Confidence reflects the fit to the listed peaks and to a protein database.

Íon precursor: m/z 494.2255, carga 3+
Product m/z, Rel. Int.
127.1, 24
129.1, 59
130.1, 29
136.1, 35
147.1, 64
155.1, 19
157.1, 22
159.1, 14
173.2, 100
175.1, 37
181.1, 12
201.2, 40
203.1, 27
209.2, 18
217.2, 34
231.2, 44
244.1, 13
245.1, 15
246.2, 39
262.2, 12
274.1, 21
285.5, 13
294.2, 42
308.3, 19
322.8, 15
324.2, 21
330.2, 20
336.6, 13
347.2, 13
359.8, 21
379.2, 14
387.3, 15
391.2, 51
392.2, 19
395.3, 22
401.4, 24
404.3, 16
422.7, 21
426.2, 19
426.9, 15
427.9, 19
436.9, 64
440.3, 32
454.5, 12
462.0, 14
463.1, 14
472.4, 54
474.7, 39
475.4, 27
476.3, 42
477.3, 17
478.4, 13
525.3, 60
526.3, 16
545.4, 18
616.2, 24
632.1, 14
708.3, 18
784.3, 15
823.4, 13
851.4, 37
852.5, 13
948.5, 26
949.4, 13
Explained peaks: 147.1 -> y(1) +K; 294.2 -> y(2) +F; 391.2 -> y(3) +P; 475.4 -> y(13) 3+; 155.1 -> b(2) +GP; 308.3 -> b(6) 2+; 336.6 -> b(7) 2+ +G; 401.4 -> b(8) 2+ +E; 436.9 -> b(9) 2+ +A; 472.4 -> b(10) 2+ +A; 129.1 -> y(1)-H2O; 274.1 -> b(3)-H2O; 127.1 -> a(2); 392.2 -> y(3) isotope
Sequence: GPHADHGEAAM(+15.99)PFK [99%]
Modifications: oxidation on M11; Elemental formula: C64H93N19O20S; Theoretical neutral mass: 1479.6565 Da; Intensity explained: 30%; From protein: Epidermal growth factor receptor kinase substrate 8 (Eps8, Q08509); Position in protein: 500-513; Observed mass: 1479.655 Da

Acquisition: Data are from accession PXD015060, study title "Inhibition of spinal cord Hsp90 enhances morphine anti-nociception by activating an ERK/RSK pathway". The sample comes from Mus musculus. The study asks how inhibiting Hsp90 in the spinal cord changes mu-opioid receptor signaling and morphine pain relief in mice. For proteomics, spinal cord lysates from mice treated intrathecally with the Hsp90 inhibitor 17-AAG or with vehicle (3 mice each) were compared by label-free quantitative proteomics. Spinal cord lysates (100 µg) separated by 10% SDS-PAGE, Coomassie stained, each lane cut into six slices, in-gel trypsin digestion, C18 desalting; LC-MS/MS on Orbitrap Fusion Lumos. Run on Orbitrap Fusion Lumos. Fragment m/z values are accurate only to about 0.5.